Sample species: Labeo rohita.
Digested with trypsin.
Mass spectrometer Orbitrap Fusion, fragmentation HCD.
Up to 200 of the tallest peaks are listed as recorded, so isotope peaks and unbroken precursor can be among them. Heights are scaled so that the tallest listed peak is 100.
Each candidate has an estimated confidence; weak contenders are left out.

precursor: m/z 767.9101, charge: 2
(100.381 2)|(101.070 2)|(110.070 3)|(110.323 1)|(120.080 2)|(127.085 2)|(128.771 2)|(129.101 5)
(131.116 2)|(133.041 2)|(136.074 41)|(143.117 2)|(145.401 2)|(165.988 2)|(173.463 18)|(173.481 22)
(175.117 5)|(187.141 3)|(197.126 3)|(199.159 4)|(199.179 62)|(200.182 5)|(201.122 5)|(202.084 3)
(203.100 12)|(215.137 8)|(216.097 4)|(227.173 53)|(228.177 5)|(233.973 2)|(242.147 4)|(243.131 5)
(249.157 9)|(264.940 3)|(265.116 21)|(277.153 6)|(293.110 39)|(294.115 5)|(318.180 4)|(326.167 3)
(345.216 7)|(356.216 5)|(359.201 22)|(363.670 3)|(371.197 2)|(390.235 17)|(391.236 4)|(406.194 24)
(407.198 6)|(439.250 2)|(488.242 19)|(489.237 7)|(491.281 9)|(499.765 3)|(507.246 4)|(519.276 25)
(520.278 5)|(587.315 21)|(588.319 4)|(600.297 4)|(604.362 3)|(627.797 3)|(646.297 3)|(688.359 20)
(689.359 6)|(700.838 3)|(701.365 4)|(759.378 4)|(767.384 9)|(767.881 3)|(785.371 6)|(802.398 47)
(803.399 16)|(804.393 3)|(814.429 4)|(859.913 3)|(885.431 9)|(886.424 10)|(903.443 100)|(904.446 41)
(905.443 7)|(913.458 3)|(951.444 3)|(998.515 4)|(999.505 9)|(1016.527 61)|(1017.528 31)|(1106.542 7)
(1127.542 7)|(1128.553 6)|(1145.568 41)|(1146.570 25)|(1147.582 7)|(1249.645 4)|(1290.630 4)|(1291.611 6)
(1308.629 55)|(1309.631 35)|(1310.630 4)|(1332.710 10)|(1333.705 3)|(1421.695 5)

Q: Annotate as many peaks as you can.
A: immonium Y at 136.074 | int. LT-CO at 187.141 | int. LT-H2O at 197.126 | a2 at 199.179 | a2 13C at 200.182 | int. TV at 201.122 | y2 at 203.100 | int. LT at 215.137 | int. TN at 216.097 | b2 at 227.173 | b2 13C at 228.177 | int. EL at 243.131 | int. LY-CO at 249.157 | int. YE-CO at 265.116 | int. LY at 277.153 | int. YE at 293.110 | int. YE 13C at 294.115 | y3 at 359.201 | b3 at 390.235 | b3 13C at 391.236 | int. LYE at 406.194 | int. LYE 13C at 407.198 | y4 at 488.242 | a4 at 491.281 | y9-H2O 2+ at 499.765 | b4 at 519.276 | b4 13C at 520.278 | y5 at 587.315 | y5 13C at 588.319 | y6 at 688.359 | y6 13C at 689.359 | y7-NH3 at 785.371 | y7 at 802.398 | y7 13C at 803.399 | y8-H2O at 885.431 | y8-NH3 at 886.424 | y8 at 903.443 | y8 13C at 904.446 | y8 13C2 at 905.443 | y9-H2O at 998.515 | y9-NH3 at 999.505 | y9 at 1016.527 | y9 13C at 1017.528 | y10 at 1145.568 | y10 13C at 1146.570 | y10 13C2 at 1147.582 | y11-H2O at 1290.630 | y11-NH3 at 1291.611 | y11 at 1308.629 | y11 13C at 1309.631 | y11 13C2 at 1310.630 | b11 at 1332.710 | b11 13C at 1333.705

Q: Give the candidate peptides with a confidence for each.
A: LLYELTNTVERPS
Est. probability: 99%

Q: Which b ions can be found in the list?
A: b2, b3, b4 and b11.

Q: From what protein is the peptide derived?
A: Equilibrative nucleoside transporter 1-like isoform X1 (ROHU_011761, A0A498LRE7), residues 68 to 80; number of other genes with the same peptide: 1.

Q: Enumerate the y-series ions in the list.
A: y2, y3, y4, y5, y6, y7, y8, y9, y10 and y11.

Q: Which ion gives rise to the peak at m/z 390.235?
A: The peak at m/z 390.235 comes from b3, that is, the first 3 residues (LLY), charge 1+.